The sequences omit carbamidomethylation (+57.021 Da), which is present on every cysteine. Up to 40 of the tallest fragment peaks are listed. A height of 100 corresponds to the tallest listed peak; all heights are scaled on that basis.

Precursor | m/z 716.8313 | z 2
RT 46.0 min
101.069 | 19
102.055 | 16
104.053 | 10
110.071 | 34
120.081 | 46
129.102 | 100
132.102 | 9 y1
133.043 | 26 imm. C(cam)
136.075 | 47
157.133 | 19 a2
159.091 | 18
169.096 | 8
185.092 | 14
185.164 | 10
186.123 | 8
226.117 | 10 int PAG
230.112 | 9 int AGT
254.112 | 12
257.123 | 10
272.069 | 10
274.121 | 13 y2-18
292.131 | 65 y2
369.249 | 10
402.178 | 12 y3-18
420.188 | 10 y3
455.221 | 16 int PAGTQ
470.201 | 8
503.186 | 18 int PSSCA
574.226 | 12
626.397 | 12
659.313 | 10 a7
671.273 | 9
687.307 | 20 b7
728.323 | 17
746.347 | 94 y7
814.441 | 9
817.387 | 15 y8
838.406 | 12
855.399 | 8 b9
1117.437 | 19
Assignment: ALPSSCAPAGTQCL
Conf.: highly likely
Calculated mass: 1431.6486 Da
Precursor error: -0.4 ppm
Bonds covered: 6 of 13
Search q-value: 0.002
Neutral mass: 1431.648 Da

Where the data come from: The sample was obtained from Mus musculus. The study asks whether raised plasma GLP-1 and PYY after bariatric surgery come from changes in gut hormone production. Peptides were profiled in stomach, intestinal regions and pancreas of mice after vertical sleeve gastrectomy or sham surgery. Sample conditions: extract: 80% acetonitrile supernatant, HLB solid phase extraction, reduced and alkylated peptides. Undigested sample; no protease applied. Measurements were performed with Q Exactive as the instrument.